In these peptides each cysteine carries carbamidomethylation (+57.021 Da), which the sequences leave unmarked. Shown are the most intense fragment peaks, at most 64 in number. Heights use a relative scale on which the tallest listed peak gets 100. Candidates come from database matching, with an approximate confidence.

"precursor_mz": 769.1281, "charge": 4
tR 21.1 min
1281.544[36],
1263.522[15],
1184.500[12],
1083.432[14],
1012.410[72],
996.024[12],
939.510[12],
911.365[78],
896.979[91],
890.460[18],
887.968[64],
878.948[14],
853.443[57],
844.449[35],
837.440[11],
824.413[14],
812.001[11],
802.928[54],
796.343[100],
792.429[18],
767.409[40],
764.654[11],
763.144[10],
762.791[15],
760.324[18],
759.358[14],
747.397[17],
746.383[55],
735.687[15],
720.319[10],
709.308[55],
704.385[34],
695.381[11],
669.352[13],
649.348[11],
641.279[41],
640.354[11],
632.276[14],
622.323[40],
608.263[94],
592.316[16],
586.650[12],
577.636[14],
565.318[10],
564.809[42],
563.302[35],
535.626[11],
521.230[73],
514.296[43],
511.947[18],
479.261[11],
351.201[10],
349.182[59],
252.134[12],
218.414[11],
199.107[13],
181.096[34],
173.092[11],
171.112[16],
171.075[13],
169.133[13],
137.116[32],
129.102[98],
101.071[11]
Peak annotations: y3 at 349.182, y5 at 521.230, y6 at 608.263, y7 at 709.308, y8 at 796.343, y9 at 911.365, y10 at 1012.410, y12 at 1184.500, y13 at 1281.544, y13++ at 641.279, b4 at 514.296, b8 at 939.510, b12++ at 669.352, b14++ at 767.409, b14+++ at 511.947, b15++ at 802.928, b15+++ at 535.626, b16++ at 853.443, b17++ at 896.979, b19++ at 996.024, y13-H2O at 1263.522, y13-H2O++ at 632.276, b16-H2O++ at 844.449, b17-H2O++ at 887.968, internal-VA at 171.112, internal-AT at 173.092, internal-TP-H2O at 181.096, internal-TP at 199.107, imm Q at 101.071
Candidate: KQEKPAEKPAETPVATSPTATDSTSGDSSR (confident)
Modified residues: none | Chemical formula: C126H209N37O52 | Monoisotopic mass: 3072.4847 Da | Precursor error: -0.5 ppm | Intensity explained: 63% | Backbone bonds with an ion: 16 of 29 | From protein: UV excision repair protein RAD23 homolog B (RAD23B, P54727) | Precursor neutral mass: 3072.483 Da | Order taken from the database: K1-K4, P5-K8, P9-T12, P13-V14, G26-D27, S28-R30

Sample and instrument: The sample was prepared from Homo sapiens. The sample: material: cell lysate; method: SILAC, Q Exactive; silac pair: MCF-10A vs MCF-7. Precursors were fragmented using HCD.